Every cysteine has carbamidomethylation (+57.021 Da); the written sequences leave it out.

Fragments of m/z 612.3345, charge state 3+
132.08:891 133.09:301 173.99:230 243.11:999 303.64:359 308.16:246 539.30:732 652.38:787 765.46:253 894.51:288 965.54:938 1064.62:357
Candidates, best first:
* NQVGFGPAVAELLGLGHR (confidence 0.90)
Mods: none
Chemical formula: C82H131N25O23
Monoisotopic mass: 1833.9850 Da
Matched intensity: 68%
Backbone bonds with an ion: 7 of 17
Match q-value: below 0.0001
Protein's organism: Amycolatopsis mediterranei
Labelled peaks: 243.11 -> b(2) | 965.54 -> y(9) | 652.38 -> y(6) | 539.30 -> y(5) | 1064.62 -> y(10) | 894.51 -> y(8) | 765.46 -> y(7)

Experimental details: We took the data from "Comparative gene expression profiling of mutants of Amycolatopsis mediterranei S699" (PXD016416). Organism: Amycolatopsis mediterranei S699. Conditions of this sample: material: cells. The protein sample was treated with trypsin for digestion. MS instrument: Q Exactive.